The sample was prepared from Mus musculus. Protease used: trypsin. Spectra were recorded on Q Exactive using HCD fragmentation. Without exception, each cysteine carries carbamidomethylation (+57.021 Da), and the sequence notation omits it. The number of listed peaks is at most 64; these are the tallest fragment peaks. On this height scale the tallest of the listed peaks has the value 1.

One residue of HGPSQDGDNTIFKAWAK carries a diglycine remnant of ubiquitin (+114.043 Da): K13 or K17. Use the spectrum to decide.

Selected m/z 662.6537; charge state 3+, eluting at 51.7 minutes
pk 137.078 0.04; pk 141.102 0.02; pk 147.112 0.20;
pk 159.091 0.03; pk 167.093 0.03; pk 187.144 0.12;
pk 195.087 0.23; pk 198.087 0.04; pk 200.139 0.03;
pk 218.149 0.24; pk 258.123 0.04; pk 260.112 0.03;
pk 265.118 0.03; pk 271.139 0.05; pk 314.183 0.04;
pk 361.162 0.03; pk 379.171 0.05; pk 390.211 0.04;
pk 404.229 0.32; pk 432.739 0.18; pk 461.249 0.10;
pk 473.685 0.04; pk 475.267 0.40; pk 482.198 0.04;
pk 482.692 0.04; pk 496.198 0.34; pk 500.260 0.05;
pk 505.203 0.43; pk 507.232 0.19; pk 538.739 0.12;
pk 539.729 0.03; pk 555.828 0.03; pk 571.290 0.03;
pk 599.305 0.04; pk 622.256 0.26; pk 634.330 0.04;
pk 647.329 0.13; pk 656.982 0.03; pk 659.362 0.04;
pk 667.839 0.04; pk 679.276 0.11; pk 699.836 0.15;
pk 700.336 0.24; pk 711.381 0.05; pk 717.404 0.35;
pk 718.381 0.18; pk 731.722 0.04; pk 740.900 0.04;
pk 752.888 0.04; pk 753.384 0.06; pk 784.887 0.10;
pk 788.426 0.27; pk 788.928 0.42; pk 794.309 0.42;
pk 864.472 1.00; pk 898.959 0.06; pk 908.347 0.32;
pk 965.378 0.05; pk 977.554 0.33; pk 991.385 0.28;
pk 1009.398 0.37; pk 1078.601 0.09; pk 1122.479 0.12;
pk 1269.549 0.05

It is K13, and not K17, that fits y2 at 218.149, y3 at 404.229 and y4 at 475.267. HGPSQDGDNTIFK[+114.0429]AWAK, modified at K13.

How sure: 99%
Peak identities: 147.112 y1; 159.091 immonium W; 167.093 a2; 195.087 b2; 200.139 y2-H2O; 218.149 y2; 258.123 AW internal; 314.183 K[+114.0429]A internal; 361.162 b4-H2O; 379.171 b4; 390.211 FK[+114.0429] internal; 404.229 y3; 432.739 y6^2+; 461.249 FK[+114.0429]A internal; 475.267 y4; 496.198 b10-H2O^2+; 500.260 K[+114.0429]AW internal; 505.203 b10^2+; 507.232 b5; 622.256 b6; 647.329 FK[+114.0429]AW internal; 656.982 precursor-NH3^3+; 679.276 b7; 717.404 y5; 794.309 b8; 864.472 y6; 908.347 b9; 977.554 y7; 991.385 b10-H2O; 1009.398 b10; 1078.601 y8; 1122.479 b11; 1269.549 b12